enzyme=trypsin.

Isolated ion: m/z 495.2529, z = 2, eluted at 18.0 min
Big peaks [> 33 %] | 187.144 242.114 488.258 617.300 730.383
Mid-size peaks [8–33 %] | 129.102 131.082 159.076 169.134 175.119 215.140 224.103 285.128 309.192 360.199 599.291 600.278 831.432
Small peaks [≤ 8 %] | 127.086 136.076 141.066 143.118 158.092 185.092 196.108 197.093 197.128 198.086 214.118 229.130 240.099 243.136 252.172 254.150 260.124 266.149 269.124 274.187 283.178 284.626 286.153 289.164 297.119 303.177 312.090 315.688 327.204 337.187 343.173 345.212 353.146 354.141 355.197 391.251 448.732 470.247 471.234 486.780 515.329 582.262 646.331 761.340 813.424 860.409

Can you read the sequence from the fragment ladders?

Precursor neutral mass is 988.491 Da (m/z 495.2529, charge state 2+).

y series, C-terminal end first, starting from the mass of water plus a proton (19.018):
y1 175.119: +156.101 = R
y ion 303.177: +128.058 = possibly Q, or A + G
y ion 360.199: +57.022 = G
y ion 488.258: +128.059 = Q
y ion 617.300: +129.042 = E
y ion 730.383: +113.083 = L/I
y ion 831.432: +101.049 = T
Delta (MH+ - last y): 158.07 = possibly A + S, or G + T

The b-ion series, read from the N-terminus, with a start of 1.007 (one proton):
b2 159.076: +158.069 = possibly A + S, or G + T
b3 260.124: +101.048 = T

Combined: [gap 158.069]TLEQG[gap 128.058]R. These steps give only the mass of each gap. Mass does not tell L from I, so L stands for either.

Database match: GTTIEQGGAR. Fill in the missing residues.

158.069 = GT (calculated 158.069)
128.058 = GA (calculated 128.059)
Total: 988.494 Da calculated, 988.491 Da from the precursor.

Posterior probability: 99%
Labelled peaks:
y1	175.119
y3	303.177
y4	360.199
y5	488.258
y6	617.300
y7	730.383
y8	831.432
b2	159.076
b3	260.124
y1-NH3	158.092
y2-NH3	229.130
y3-NH3	286.153
y4-NH3	343.173
y5-NH3	471.234
y6-H2O	599.291
y6-NH3	600.278
y8-H2O	813.424
b2-H2O	141.066
b3-H2O	242.114
b4-H2O	355.197
a2	131.082
internal-TI-CO	187.144
internal-TI-H2O	197.128
internal-TI	215.140
internal-IE	243.136